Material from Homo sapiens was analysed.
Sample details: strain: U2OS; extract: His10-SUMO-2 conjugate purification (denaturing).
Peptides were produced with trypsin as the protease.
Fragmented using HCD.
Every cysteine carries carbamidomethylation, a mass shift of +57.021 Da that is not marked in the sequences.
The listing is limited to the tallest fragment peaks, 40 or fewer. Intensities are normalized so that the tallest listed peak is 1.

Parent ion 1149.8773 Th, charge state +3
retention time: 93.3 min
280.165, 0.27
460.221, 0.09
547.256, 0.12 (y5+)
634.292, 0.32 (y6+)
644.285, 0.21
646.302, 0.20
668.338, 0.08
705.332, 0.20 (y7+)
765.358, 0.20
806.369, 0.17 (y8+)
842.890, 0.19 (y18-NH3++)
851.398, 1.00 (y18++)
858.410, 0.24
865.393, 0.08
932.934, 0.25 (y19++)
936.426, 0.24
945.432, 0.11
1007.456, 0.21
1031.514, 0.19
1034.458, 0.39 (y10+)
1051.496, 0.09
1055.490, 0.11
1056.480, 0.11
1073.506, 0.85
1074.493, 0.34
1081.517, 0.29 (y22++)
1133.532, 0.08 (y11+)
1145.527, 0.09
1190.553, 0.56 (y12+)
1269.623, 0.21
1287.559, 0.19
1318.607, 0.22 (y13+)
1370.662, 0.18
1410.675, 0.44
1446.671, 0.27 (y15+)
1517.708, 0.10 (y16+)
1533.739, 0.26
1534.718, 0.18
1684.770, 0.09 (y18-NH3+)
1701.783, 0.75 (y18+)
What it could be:
#1 [Carbamyl]-GIPGFGNTGNISGAPVTYPSAGAQGVNNTASGNNSR - 0.90
Mods: carbamylation on the N-terminus; Theoretical neutral mass: 3446.6199 Da; Bond coverage: 13 of 35; Species: Homo sapiens; Neutral mass: 3446.610 Da; Stretches of unproven order: G1-A14, P15-T17, P19-S20, G22-A23, G32-R36